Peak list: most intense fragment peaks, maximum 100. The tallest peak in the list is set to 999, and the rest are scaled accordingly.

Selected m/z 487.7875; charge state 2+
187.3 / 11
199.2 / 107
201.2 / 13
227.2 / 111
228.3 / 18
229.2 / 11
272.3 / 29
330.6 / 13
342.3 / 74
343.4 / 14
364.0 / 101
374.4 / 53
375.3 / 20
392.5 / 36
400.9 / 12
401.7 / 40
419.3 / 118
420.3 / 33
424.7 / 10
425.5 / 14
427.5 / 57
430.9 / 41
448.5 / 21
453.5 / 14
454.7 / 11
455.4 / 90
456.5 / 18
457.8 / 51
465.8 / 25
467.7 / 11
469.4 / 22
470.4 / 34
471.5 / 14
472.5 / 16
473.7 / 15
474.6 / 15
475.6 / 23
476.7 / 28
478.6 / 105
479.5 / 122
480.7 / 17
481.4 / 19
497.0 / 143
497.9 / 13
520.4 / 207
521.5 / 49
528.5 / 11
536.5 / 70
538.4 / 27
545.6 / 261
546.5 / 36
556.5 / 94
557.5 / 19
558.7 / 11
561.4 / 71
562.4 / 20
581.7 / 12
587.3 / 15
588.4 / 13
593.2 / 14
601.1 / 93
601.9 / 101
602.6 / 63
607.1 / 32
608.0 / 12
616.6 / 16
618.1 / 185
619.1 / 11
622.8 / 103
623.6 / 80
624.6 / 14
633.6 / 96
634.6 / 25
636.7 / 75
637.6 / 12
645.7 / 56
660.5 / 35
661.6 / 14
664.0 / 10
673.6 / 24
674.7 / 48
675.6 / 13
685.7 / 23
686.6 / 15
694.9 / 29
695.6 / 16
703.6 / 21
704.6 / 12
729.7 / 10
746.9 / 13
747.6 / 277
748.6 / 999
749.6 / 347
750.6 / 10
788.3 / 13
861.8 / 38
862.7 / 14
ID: IIDITFPR
Conf.: 0.99
Formula: C46H75N11O12 | Mass error: +0.8 ppm | Intensity explained: 44% | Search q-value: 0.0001 | Measured neutral mass: 973.560 Da
Peak annotations: y2 = 272.3, y3 = 419.3, y4 = 520.4, y5 = 633.6, y6 = 748.6, b2 = 227.2, b3 = 342.3, b4 = 455.4, b5 = 556.5, b6 = 703.6, b5-18 = 538.4, a2 = 199.2, y3 isotope = 420.3, b4 isotope = 456.5, y4 isotope = 521.5, b5 isotope = 557.5, y5 isotope = 634.6, b6 isotope = 704.6, y6 isotope = 749.6

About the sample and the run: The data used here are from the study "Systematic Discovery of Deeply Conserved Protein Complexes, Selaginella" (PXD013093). The sample derives from Selaginella moellendorffii. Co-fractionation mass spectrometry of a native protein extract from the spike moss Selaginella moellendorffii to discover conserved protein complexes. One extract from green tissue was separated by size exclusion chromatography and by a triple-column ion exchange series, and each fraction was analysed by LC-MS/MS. Native extract in Tris/NaCl/NP40 buffer; SEC or triple-column ion exchange (PolyWax, PolyWax, PolyCAT) HPLC fractionation; SP3 or ultrafiltration buffer exchange, reduction/alkylation, trypsin digest, C18 desalting; 75 min data-dependent LC-MS/MS on Orbitrap Fusion/Lumos. Experimental condition: run type: fraction series; material: green tissue; extract: native protein extract, size exclusion chromatography; fraction: SEC fraction 20. The enzyme used for digestion was trypsin. Spectrometer: Orbitrap Fusion Lumos. The fragment scans are low resolution (about ±0.5 m/z).